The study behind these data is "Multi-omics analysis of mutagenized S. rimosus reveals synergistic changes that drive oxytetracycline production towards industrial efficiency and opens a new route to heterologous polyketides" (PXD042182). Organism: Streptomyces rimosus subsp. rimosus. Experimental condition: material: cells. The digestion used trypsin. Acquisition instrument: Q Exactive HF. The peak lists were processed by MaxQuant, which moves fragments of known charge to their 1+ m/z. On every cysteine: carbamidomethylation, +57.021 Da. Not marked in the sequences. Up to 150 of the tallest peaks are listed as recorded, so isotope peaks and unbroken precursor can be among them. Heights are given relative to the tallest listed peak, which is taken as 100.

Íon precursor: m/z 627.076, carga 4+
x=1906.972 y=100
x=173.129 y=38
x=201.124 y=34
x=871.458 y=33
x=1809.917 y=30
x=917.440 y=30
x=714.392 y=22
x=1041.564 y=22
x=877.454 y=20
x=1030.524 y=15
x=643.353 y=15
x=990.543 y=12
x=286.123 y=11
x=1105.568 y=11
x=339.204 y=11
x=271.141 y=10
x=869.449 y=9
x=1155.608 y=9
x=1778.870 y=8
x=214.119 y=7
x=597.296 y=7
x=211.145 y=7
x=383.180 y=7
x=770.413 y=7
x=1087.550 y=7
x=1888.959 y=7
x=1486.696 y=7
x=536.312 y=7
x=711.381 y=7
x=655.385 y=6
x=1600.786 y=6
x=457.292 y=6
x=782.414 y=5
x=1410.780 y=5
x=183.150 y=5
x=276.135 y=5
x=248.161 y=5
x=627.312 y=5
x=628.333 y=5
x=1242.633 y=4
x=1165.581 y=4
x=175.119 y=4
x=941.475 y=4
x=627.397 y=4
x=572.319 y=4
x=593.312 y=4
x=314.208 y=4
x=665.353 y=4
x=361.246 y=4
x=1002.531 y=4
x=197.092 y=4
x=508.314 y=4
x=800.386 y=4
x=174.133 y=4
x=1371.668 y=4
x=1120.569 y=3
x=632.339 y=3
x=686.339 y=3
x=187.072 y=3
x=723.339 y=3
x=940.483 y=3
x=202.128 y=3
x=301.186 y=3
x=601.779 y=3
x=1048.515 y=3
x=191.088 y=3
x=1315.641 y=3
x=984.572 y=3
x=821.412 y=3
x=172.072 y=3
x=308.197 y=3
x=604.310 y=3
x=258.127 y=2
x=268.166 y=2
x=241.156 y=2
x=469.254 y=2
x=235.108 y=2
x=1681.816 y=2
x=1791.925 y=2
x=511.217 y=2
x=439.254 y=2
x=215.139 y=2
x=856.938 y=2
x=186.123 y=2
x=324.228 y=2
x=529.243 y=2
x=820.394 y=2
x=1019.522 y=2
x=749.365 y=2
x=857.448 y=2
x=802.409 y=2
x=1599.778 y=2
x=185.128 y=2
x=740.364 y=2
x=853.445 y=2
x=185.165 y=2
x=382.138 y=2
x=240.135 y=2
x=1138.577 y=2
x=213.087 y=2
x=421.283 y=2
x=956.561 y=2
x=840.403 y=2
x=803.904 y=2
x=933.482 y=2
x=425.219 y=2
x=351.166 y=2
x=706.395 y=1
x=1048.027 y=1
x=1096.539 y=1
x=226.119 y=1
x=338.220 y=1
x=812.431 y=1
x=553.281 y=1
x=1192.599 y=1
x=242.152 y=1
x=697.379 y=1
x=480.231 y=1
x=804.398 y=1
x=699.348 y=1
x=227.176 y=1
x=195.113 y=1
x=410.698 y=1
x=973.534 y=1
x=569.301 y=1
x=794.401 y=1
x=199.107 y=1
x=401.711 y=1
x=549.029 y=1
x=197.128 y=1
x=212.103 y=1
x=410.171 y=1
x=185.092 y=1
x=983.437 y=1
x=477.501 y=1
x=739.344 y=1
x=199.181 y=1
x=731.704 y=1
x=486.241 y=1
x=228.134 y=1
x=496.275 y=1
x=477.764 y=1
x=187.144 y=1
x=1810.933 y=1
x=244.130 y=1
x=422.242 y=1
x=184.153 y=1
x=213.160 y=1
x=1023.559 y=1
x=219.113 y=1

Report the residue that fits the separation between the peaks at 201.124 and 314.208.
The residue matching the gap of 113.084 is leucine or isoleucine (L/I), residue mass 113.084.

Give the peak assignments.
301.186	y3
457.292	y4
572.319	y5
643.353	y6
714.392	y7
877.454	y8
990.543	y9
1105.568	y10
553.281	y10++
1242.633	y11
1371.668	y12
686.339	y12++
1486.696	y13
1599.778	y14
856.938	y15++
1809.917	y16
1906.972	y17
1048.027	y19++
1096.539	y20++
201.124	b2
314.208	b3
186.123	y2-H2O
1087.550	y10-H2O
1888.959	y17-H2O
173.129	a2
183.150	int. LP-CO
187.072	int. AD
195.113	int. PP
199.181	int. LL-CO
211.145	int. LP
227.176	int. LL
235.108	int. YA
268.166	int. LPG
286.123	int. PGM
308.197	int. PPL
324.228	int. LLP
382.138	int. DEH
421.283	int. PPLL
439.254	int. PLLD
480.231	int. PGMPP
529.243	int. HDLY
536.312	int. PPLLD
593.312	int. PGMPPL
665.353	int. PPLLDE
174.133	a2 M+1
184.153	int. LP-CO M+1
202.128	b2 M+1
1810.933	y16 M+1

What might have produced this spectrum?
- SLLPGMPPLLDEHDLYAADRPGK (99%)

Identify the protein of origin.
Lactonase, 7-bladed beta-propeller (SRIMR7_34160, A0ABY3ZA52), residues 59 to 81.

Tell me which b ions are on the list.
b2 and b3.

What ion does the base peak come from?
Assignment for m/z 1906.972: y17, i.e. the last 17 residues (PPLLDEHDLYAADRPGK), charge 1+.

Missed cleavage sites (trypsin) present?
Missed cleavages: none.